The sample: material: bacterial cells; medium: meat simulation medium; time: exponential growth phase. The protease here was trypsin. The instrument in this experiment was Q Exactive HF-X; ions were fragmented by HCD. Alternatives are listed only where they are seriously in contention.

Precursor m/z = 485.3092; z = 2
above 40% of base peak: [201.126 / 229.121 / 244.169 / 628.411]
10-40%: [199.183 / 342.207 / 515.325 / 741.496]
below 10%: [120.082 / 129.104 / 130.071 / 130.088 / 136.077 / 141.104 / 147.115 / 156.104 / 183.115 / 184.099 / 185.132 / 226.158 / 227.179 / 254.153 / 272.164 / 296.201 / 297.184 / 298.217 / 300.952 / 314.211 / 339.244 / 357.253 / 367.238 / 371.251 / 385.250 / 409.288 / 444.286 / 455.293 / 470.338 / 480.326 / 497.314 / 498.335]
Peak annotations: 147.12 [y1], 244.17 [y2], 357.25 [y3], 444.29 [y4], 515.33 [y5], 628.41 [y6], 741.50 [y7], 371.25 [y7++], 229.12 [b2], 342.21 [b3], 455.29 [b4], 129.10 [y1-H2O], 130.09 [y1-NH3], 226.16 [y2-H2O], 339.24 [y3-H2O], 497.31 [y5-H2O], 201.13 [a2], 314.21 [a3], 185.13 [LA internal], 199.18 [LL-CO internal], 227.18 [LL internal], 254.15 [LAS-H2O internal], 272.16 [LAS internal], 298.22 [LLA internal], 385.25 [LLAS internal]
Hits:
1) DLLLASLPK	99%
Modifications: none
Calculated mass: 968.5906 Da
Bond coverage: 7 of 8
Organism: Leuconostoc gelidum